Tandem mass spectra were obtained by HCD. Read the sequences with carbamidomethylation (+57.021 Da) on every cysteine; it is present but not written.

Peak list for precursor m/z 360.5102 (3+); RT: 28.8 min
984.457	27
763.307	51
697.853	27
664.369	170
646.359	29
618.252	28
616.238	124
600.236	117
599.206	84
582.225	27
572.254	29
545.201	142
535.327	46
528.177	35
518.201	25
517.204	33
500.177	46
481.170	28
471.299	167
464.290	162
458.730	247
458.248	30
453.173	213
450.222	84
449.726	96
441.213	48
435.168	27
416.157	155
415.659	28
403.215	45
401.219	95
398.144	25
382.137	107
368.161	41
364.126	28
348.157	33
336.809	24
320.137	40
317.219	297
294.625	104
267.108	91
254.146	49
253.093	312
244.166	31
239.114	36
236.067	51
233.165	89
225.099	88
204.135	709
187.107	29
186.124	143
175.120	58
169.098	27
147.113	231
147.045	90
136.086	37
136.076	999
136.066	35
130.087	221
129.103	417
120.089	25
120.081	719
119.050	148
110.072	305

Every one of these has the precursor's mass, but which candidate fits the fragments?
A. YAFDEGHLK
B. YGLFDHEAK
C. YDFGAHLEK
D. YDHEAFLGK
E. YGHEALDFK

The answer is D.

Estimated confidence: 99%
Assignments: immonium H at 110.072; immonium F at 120.081; y1-H2O+ at 129.103; y1-NH3+ at 130.087; immonium Y at 136.076; y1+ at 147.113; y2-H2O+ at 186.124; y2-NH3+ at 187.107; y2+ at 204.135; internal DH-CO at 225.099; internal HE-CO at 239.114; internal DH at 253.093; internal HE at 267.108; y3+ at 317.219; internal EAF at 348.157; internal DHE-H2O at 364.126; internal DHE at 382.137; b3-H2O+ at 398.144; y7++ at 401.219; b3+ at 416.157; y8-H2O++ at 449.726; y8-NH3++ at 450.222; internal DHEA at 453.173; y8++ at 458.730; y4+ at 464.290; a4+ at 517.204; y5+ at 535.327; b4+ at 545.201; b5+ at 616.238; y6-H2O+ at 646.359; y6+ at 664.369; b6+ at 763.307